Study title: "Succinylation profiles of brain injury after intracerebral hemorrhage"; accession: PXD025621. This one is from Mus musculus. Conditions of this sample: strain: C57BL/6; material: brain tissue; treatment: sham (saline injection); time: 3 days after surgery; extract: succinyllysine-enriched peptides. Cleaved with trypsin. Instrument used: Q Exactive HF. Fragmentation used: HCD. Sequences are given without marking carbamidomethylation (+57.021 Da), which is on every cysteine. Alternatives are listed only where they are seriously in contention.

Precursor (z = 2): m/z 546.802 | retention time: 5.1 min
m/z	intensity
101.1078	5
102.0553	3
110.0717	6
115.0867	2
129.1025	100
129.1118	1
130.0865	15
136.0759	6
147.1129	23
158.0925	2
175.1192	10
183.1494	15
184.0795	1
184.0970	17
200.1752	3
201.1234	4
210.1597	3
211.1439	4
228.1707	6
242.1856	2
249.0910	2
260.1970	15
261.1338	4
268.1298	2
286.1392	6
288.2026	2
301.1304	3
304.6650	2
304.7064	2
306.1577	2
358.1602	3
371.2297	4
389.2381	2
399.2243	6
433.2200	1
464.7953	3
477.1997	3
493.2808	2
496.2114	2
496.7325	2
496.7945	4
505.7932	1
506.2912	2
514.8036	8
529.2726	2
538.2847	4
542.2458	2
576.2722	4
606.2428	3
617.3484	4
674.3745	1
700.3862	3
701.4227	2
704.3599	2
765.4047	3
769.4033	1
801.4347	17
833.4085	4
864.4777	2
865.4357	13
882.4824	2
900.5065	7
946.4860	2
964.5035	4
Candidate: KVTM[Oxidation]K[Succinyl]ELK - near certain, 99%
Explained intensity: 67%
Species: Mus musculus
Labelled peaks:
101.1078	5	a_1
102.0553	3	imm. E
110.0717	6	unassigned
115.0867	2	unassigned
129.1025	100	y_1-H2O
129.1118	1	unassigned
130.0865	15	y_1-NH3
136.0759	6	unassigned
147.1129	23	y_1
158.0925	2	unassigned
175.1192	10	unassigned
183.1494	15	unassigned
184.0795	1	unassigned
184.0970	17	unassigned
200.1752	3	a_2
201.1234	4	unassigned
210.1597	3	b_2-H2O
211.1439	4	b_2-NH3
228.1707	6	b_2
242.1856	2	y_2-H2O
249.0910	2	unassigned
260.1970	15	y_2
261.1338	4	unassigned
268.1298	2	unassigned
286.1392	6	unassigned
288.2026	2	unassigned
301.1304	3	unassigned
304.6650	2	unassigned
304.7064	2	unassigned
306.1577	2	unassigned
358.1602	3	unassigned
371.2297	4	y_3-H2O
389.2381	2	y_3
399.2243	6	unassigned
433.2200	1	y_6++
464.7953	3	unassigned
477.1997	3	int. TM[Oxidation]K[Succinyl]
493.2808	2	unassigned
496.2114	2	unassigned
496.7325	2	unassigned
496.7945	4	unassigned
505.7932	1	unassigned
506.2912	2	unassigned
514.8036	8	precursor-CH4SO++
529.2726	2	unassigned
538.2847	4	precursor-NH3++
542.2458	2	unassigned
576.2722	4	int. VTM[Oxidation]K[Succinyl]
606.2428	3	int. TM[Oxidation]K[Succinyl]E
617.3484	4	y_4
674.3745	1	unassigned
700.3862	3	y_5-CH4SO
701.4227	2	unassigned
704.3599	2	b_5
765.4047	3	unassigned
769.4033	1	unassigned
801.4347	17	y_6-CH4SO
833.4085	4	b_6
864.4777	2	unassigned
865.4357	13	y_6
882.4824	2	unassigned
900.5065	7	y_7-CH4SO
946.4860	2	b_7
964.5035	4	y_7